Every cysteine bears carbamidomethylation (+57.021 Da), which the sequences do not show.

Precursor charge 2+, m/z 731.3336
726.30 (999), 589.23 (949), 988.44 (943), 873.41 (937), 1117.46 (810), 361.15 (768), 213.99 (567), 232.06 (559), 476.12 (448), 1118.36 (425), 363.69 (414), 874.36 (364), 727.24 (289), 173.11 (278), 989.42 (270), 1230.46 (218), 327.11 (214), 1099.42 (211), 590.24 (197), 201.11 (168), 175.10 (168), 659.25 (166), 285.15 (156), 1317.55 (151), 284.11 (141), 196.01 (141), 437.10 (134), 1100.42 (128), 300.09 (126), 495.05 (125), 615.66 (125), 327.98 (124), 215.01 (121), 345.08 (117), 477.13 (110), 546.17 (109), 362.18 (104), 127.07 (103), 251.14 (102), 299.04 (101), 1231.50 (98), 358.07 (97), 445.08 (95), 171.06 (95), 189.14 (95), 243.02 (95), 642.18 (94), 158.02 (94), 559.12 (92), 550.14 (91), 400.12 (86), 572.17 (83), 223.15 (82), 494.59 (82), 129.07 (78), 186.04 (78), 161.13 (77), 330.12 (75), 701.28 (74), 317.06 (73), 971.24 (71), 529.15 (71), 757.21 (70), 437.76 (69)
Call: (+43.01)-TSLEDFHLDEGR
Estimated probability: 0.85
Modifications: carbamylation on the N-terminus
Elemental formula: C61H92N18O24
Monoisotopic mass: 1460.6532 Da
Intensity explained: 73%
Cleavages seen: 8 of 11
Observed mass: 1460.653 Da
Residues whose order the peaks leave open: S2-L3, H7-L8, E10-G11
Assigned peaks:
y6: 726.30
y5 or b5: 589.23
y8: 988.44
y7: 873.41
y9: 1117.46
y3: 361.15
b2-18 or y2-18: 213.99
y2 or b2: 232.06
y4: 476.12
y9 isotope: 1118.36
y6^2+: 363.69
y7 isotope: 874.36
y6 isotope: 727.24
y8 isotope: 989.42
b10 or y10: 1230.46
b3-18: 327.11
y9-18: 1099.42
y1: 175.10
y11^2+: 659.25
y11: 1317.55
y7^2+ or b7^2+: 437.10
b3: 345.08
y4 isotope: 477.13
y3 isotope: 362.18
y1-17: 158.02
y5-17 or b5-17: 572.17
a3: 317.06

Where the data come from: Digestion protease: trypsin. These are HCD spectra. Expect fragment mass errors of up to 0.5 m/z.